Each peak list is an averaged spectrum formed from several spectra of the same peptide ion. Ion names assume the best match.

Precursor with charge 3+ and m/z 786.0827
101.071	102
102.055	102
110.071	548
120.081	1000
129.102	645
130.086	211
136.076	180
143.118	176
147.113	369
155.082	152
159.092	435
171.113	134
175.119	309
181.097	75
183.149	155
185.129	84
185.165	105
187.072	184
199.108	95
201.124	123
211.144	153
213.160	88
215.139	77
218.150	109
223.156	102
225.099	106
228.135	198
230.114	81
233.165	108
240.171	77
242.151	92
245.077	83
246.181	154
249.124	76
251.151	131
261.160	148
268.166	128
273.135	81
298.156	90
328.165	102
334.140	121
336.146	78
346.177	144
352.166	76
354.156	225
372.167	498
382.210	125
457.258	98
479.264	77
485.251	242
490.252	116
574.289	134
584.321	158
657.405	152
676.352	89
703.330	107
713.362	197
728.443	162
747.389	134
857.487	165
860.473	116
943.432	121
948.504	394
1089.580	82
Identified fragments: immonium E 102.06 | immonium H 110.07 | immonium F 120.08 | y1-H2O 129.10 | y1-NH3 130.09 | int. GL-CO 143.12 | y1 147.11 | int. PG 155.08 | immonium W 159.09 | int. GL 171.11 | int. PT-H2O 181.10 | int. LV-CO 185.17 | int. PT 199.11 | int. LV 213.16 | int. HL-CO 223.16 | int. SH 225.10 | int. LN 228.14 | int. FI-CO 233.17 | int. DE 245.08 | y2 246.18 | int. TF 249.12 | int. HL 251.15 | int. FI 261.16 | int. PGL 268.17 | int. PTF-H2O 328.17 | int. PTF 346.18 | b3-H2O 354.16 | b3 372.17 | int. PGLN 382.21 | a4 457.26 | int. HLVE 479.26 | b4 485.25 | y4 490.25 | int. PTFID 574.29 | b5 584.32 | int. PTFIDE 703.33 | b6 713.36 | y8 948.50
Putative peptide: FSHLVEPGLNWKPTFIDEVK [fairly high, 90%]
Modified residues: none
Matched intensity: 71%
Backbone bonds with an ion: 8 of 19
Protein match: Modulator of FtsH protease HflK (hflK, P0ABC7)

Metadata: Organism(s): Escherichia coli. Fragmentation mode: HCD.